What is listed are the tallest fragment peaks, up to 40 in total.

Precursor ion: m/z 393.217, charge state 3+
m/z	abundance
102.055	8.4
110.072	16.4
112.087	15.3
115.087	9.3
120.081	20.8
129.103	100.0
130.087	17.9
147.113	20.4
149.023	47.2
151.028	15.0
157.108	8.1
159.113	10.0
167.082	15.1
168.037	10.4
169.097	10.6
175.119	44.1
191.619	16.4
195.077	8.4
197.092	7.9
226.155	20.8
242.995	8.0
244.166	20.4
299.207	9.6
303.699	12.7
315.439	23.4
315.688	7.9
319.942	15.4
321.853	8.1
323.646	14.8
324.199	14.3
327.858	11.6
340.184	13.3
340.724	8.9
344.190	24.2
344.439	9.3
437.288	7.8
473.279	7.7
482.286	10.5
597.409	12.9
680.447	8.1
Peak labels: none
Leading candidate: no reliable match

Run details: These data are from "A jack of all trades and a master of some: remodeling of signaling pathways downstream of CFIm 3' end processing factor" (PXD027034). Sample origin: Homo sapiens. Sample details: material: cultured cells (cell line). Data acquired on Q Exactive HF.